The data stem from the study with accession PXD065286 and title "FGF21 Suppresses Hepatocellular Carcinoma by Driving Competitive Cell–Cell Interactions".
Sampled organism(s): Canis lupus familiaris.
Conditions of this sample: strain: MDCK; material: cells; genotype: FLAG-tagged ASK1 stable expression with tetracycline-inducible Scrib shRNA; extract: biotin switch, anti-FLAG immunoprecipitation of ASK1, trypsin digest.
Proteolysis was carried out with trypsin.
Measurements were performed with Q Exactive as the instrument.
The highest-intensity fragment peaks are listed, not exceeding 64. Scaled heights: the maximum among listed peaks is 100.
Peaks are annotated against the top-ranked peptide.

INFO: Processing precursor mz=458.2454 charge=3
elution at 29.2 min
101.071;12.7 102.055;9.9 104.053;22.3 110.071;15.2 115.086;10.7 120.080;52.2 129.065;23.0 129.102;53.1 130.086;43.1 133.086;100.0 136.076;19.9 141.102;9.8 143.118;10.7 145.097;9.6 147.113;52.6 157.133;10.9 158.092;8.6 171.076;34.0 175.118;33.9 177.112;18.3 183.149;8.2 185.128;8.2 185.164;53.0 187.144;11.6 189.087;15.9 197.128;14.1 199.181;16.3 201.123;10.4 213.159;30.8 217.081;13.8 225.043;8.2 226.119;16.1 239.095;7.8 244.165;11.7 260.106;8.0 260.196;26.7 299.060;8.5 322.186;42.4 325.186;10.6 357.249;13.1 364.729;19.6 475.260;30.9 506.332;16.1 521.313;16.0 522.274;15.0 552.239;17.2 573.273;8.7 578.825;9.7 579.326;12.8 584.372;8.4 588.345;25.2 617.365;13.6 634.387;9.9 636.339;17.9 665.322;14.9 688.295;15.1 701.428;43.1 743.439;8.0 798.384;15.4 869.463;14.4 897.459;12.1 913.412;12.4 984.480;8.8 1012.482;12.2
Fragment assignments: imm Q (101.071), imm F (120.080), y1-H2O (129.102), y1-NH3 (130.086), y1 (147.113), a2 (189.087), b2 (217.081), y4^2+ (244.165), y2 (260.196), internal PQV (325.186), y9^2+ (521.313), y10^2+ (578.825), y10^2+ isotope (579.326), y5 (584.372), y11^2+ (636.339)
Candidates:
1. TDDGRPFPQVIK, 99%
PTMs: none
Elemental formula: C61H97N17O19
Calculated monoisotopic mass: 1371.7147 Da
Precursor error: -0.2 ppm
Bonds covered: 7 of 11
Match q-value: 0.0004
Neutral mass: 1371.714 Da
Order not fixed by the main ion series: G4-F7, Q9-V10